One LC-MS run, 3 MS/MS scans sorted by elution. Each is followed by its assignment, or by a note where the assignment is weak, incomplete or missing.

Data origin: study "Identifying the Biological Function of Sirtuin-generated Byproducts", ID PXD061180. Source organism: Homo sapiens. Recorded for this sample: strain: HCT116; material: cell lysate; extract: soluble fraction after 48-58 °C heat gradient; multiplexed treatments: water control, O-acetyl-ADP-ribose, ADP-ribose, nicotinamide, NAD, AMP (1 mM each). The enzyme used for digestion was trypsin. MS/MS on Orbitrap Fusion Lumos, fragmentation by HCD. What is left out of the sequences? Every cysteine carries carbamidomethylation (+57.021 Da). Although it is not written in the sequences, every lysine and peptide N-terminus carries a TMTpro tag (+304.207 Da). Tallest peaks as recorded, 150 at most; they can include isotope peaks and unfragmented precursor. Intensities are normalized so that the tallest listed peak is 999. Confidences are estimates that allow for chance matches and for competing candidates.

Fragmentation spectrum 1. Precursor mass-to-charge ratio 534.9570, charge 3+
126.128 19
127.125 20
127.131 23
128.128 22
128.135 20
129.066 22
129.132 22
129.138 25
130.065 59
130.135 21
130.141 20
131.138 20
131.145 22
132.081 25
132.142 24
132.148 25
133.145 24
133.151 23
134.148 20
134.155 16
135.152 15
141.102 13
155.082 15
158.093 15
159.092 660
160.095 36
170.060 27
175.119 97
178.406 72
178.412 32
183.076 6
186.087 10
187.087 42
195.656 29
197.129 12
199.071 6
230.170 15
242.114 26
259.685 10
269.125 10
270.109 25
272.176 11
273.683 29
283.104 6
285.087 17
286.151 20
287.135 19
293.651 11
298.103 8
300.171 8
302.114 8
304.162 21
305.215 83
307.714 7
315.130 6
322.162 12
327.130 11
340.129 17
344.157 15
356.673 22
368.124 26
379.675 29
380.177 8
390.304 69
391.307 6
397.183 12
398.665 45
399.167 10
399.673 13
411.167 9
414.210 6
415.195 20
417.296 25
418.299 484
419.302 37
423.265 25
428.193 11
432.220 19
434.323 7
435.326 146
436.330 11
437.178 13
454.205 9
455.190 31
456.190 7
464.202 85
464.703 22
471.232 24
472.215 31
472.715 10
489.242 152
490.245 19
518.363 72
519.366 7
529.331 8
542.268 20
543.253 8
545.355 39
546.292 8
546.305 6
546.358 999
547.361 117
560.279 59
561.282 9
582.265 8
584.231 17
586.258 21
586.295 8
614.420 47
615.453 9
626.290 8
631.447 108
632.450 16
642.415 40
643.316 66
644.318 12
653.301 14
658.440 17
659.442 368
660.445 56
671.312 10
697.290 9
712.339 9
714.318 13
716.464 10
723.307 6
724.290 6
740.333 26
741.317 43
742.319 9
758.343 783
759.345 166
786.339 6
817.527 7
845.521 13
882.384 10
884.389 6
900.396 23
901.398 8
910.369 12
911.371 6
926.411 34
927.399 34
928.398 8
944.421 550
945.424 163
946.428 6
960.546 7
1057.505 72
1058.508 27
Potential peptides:
  LQIWDT[Dehydrated]AGQER, 35%
  LQLWDT[Dehydrated]AGQER, 35%
  IQLWDT[Dehydrated]AGQER, 15%
  other, 15%
The sequence fits with Ile and with Leu.
Ions assigned (first sequence): [(126.128, "reporter"), (127.125, "reporter"), (127.131, "reporter"), (128.128, "reporter"), (128.135, "reporter"), (129.066, "internal AG"), (129.132, "reporter"), (129.138, "reporter"), (130.135, "reporter"), (130.141, "reporter"), (131.138, "reporter"), (131.145, "reporter"), (132.142, "reporter"), (132.148, "reporter"), (133.145, "reporter"), (133.151, "reporter"), (134.148, "reporter"), (134.155, "reporter"), (135.152, "reporter"), (155.082, "internal T[Dehydrated]A"), (158.093, "y1-NH3"), (159.092, "immonium W"), (160.095, "immonium W M+1"), (175.119, "y1"), (186.087, "internal GQ"), (199.071, "internal DT[Dehydrated]"), (270.109, "internal DT[Dehydrated]A"), (272.176, "internal IW-CO"), (286.151, "y2-H2O"), (287.135, "y2-NH3"), (300.171, "internal IW"), (302.114, "internal WD"), (304.162, "y2"), (305.215, "whole tag"), (315.130, "internal GQE"), (322.162, "y6++"), (327.130, "internal DT[Dehydrated]AG"), (379.675, "y7++"), (380.177, "y7++ M+1"), (390.304, "a1"), (391.307, "a1 M+1"), (414.210, "y3-H2O"), (415.195, "y3-NH3"), (418.299, "b1"), (419.302, "b1 M+1"), (432.220, "y3"), (456.190, "internal WDT[Dehydrated]A"), (464.202, "y8-NH3++"), (464.703, "y8-NH3++ M+1"), (471.232, "y4-H2O"), (472.215, "y4-NH3"), (489.242, "y4"), (490.245, "y4 M+1"), (518.363, "a2"), (519.366, "a2 M+1"), (529.331, "b2-NH3"), (542.268, "y5-H2O"), (543.253, "y5-NH3"), (546.358, "b2"), (547.361, "b2 M+1"), (560.279, "y5"), (561.282, "y5 M+1"), (626.290, "y6-NH3"), (631.447, "a3"), (632.450, "a3 M+1"), (642.415, "b3-NH3"), (643.316, "y6"), (644.318, "y6 M+1"), (659.442, "b3"), (660.445, "b3 M+1"), (740.333, "y7-H2O"), (741.317, "y7-NH3"), (742.319, "y7-NH3 M+1"), (758.343, "y7"), (759.345, "y7 M+1"), (817.527, "a4"), (845.521, "b4"), (926.411, "y8-H2O"), (927.399, "y8-NH3"), (928.398, "y8-NH3 M+1"), (944.421, "y8"), (945.424, "y8 M+1"), (946.428, "y8 M+2"), (960.546, "b5"), (1057.505, "y9"), (1058.508, "y9 M+1")]

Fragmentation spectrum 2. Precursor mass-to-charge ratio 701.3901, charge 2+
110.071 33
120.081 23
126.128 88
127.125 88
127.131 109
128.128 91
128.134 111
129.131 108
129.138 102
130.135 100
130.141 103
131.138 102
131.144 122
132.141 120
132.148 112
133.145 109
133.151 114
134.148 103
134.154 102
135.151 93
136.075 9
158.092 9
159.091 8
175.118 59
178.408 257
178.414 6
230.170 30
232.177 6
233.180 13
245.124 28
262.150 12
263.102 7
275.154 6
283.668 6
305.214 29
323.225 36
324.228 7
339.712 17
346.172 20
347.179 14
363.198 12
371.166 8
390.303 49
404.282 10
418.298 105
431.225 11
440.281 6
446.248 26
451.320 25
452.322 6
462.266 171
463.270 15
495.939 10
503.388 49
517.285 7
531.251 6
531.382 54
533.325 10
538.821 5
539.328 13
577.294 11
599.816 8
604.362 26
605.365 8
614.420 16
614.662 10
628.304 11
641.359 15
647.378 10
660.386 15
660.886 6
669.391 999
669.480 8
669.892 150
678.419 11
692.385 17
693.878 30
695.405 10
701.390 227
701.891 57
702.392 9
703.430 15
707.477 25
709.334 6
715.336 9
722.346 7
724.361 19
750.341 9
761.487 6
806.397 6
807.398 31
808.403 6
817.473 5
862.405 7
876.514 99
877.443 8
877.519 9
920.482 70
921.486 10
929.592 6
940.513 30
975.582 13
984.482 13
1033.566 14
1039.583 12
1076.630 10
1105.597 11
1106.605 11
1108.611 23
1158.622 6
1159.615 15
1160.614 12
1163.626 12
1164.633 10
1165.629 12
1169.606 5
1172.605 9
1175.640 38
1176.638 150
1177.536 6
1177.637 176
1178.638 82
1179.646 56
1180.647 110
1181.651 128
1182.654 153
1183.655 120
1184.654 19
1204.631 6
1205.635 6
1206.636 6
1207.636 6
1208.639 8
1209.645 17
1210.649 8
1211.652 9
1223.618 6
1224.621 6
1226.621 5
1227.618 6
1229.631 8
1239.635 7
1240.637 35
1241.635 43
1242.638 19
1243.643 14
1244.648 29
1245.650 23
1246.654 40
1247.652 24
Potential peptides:
  IIM[Oxidation]FDVTSR, 99%
Precursor error: -0.1 ppm
Bonds covered: 8 of 8
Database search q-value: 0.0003
Protein match: GTP-binding nuclear protein Ran (RAN, P62826)
Residues the ladder does not order: none
Ions assigned: [(120.081, "immonium F"), (126.128, "reporter"), (127.125, "reporter"), (127.131, "reporter"), (128.128, "reporter"), (128.134, "reporter"), (129.131, "reporter"), (129.138, "reporter"), (130.135, "reporter"), (130.141, "reporter"), (131.138, "reporter"), (131.144, "reporter"), (132.141, "reporter"), (132.148, "reporter"), (133.145, "reporter"), (133.151, "reporter"), (134.148, "reporter"), (134.154, "reporter"), (135.151, "reporter"), (158.092, "y1-NH3"), (175.118, "y1"), (245.124, "y2-NH3"), (262.150, "y2"), (305.214, "whole tag"), (346.172, "y3-NH3"), (363.198, "y3"), (390.303, "a1"), (418.298, "b1"), (462.266, "y4"), (463.270, "y4 M+1"), (503.388, "a2"), (531.382, "b2"), (577.294, "y5"), (614.420, "b3-CH4SO"), (669.391, "precursor-CH4SO++"), (669.892, "precursor-CH4SO++ M+1"), (678.419, "b3"), (692.385, "precursor-H2O++"), (701.390, "precursor++"), (701.891, "precursor++ M+1"), (702.392, "precursor++ M+2"), (724.361, "y6"), (761.487, "b4-CH4SO"), (807.398, "y7-CH4SO"), (808.403, "y7-CH4SO M+1"), (876.514, "b5-CH4SO"), (877.519, "b5-CH4SO M+1"), (920.482, "y8-CH4SO"), (921.486, "y8-CH4SO M+1"), (940.513, "b5"), (975.582, "b6-CH4SO"), (984.482, "y8"), (1039.583, "b6"), (1076.630, "b7-CH4SO"), (1209.645, "b8-H2O"), (1210.649, "b8-H2O M+1"), (1211.652, "b8-H2O M+2")]

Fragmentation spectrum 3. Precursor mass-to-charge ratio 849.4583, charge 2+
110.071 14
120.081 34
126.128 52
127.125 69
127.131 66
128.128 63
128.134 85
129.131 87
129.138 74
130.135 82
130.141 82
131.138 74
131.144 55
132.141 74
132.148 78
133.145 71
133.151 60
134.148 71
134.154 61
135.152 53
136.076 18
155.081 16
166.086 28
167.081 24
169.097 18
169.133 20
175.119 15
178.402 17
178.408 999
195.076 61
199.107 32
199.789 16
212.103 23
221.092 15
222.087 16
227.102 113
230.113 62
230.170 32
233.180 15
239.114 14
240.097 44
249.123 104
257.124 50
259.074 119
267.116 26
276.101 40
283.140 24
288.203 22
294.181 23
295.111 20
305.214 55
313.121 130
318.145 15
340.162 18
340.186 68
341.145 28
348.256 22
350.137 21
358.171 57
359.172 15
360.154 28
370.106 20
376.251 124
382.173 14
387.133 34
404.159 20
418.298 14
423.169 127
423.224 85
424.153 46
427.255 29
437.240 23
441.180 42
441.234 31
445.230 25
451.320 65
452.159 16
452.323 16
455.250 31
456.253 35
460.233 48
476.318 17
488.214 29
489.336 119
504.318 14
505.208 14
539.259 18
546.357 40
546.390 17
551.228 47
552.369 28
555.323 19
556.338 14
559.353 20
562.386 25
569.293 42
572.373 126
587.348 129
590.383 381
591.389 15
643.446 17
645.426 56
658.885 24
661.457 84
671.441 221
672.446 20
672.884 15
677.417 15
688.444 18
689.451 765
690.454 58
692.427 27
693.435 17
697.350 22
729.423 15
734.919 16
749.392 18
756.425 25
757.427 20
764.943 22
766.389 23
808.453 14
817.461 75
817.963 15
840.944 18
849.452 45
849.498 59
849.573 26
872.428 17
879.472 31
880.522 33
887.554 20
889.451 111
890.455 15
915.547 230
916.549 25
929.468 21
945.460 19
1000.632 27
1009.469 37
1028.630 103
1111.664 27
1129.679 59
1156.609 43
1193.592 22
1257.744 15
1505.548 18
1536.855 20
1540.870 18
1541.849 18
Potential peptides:
  ALTVPELTQQM[Oxidation]F, 99%
Precursor error: -0.6 ppm
Bonds covered: 10 of 11
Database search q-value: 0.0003
Residues the ladder does not order: P5-E6
Ions assigned: [(120.081, "immonium F"), (126.128, "reporter"), (127.125, "reporter"), (127.131, "reporter"), (128.128, "reporter"), (128.134, "reporter"), (129.131, "reporter"), (129.138, "reporter"), (130.135, "reporter"), (130.141, "reporter"), (131.138, "reporter"), (131.144, "reporter"), (132.141, "reporter"), (132.148, "reporter"), (133.145, "reporter"), (133.151, "reporter"), (134.148, "reporter"), (134.154, "reporter"), (135.152, "reporter"), (166.086, "y1"), (249.123, "y2-CH4SO"), (295.111, "y2-H2O"), (305.214, "whole tag"), (313.121, "y2"), (340.162, "internal TQQ-H2O"), (340.186, "internal PEL"), (348.256, "a1"), (358.171, "internal TQQ"), (359.172, "internal TQQ M+1"), (376.251, "b1"), (404.159, "internal QQM[Oxidation]"), (423.169, "y3-H2O"), (424.153, "y3-NH3"), (441.180, "y3"), (441.234, "internal PELT"), (489.336, "b2"), (505.208, "internal TQQM[Oxidation]"), (551.228, "y4-H2O"), (562.386, "a3"), (569.293, "internal PELTQ"), (572.373, "b3-H2O"), (590.383, "b3"), (591.389, "b3 M+1"), (661.457, "a4"), (671.441, "b4-H2O"), (672.446, "b4-H2O M+1"), (689.451, "b4"), (690.454, "b4 M+1"), (697.350, "internal PELTQQ"), (817.461, "precursor-CH4SO++"), (817.963, "precursor-CH4SO++ M+1"), (840.944, "precursor-NH3++"), (887.554, "a6"), (915.547, "b6"), (916.549, "b6 M+1"), (1000.632, "a7"), (1009.469, "y8"), (1028.630, "b7"), (1111.664, "b8-H2O"), (1129.679, "b8"), (1257.744, "b9")]